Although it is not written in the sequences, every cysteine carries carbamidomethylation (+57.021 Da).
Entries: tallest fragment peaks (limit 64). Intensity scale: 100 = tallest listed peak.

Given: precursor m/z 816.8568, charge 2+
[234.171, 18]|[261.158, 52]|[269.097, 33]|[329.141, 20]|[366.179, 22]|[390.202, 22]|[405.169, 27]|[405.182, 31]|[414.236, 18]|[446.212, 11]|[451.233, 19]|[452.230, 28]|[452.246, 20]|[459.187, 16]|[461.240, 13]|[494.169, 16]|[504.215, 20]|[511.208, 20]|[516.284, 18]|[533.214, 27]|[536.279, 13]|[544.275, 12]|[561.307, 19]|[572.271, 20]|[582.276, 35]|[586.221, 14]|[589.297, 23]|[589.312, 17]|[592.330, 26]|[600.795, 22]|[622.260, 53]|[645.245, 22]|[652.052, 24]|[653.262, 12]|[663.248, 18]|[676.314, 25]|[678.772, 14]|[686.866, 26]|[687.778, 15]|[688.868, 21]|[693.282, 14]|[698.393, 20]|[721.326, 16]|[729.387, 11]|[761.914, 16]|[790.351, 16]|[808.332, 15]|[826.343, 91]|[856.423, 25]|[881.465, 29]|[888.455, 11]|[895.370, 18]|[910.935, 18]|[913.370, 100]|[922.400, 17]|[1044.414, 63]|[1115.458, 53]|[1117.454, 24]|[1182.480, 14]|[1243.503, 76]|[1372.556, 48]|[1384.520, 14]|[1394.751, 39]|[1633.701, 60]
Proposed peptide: LFEQAMSDEMFER
P(correct): 99%
Calculated monoisotopic mass: 1631.6960 Da; Mass error: +1.9 ppm; Cleavages seen: 9 of 12; Neutral mass: 1631.699 Da; Order not fixed by the main ion series: L1-F2, F11-R13
Annotation:
261.158: b2
390.202: b3
451.233: y3
561.307: a5
572.271: b5-NH3
582.276: y4
589.297: b5
622.260: y10(2+)
790.351: b7-NH3
808.332: precursor-NH3(2+)
826.343: y6
895.370: y7-H2O
913.370: y7
922.400: b8
1044.414: y8
1115.458: y9
1182.480: b10
1243.503: y10
1372.556: y11

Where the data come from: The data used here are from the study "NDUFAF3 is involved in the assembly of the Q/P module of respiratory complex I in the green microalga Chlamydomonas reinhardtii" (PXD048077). In terms of species, the sample is from Chlamydomonas reinhardtii. Conditions of this sample: material: purified mitochondria; extract: immunoprecipitation eluate. The digest was prepared with trypsin. Recorded on Q Exactive.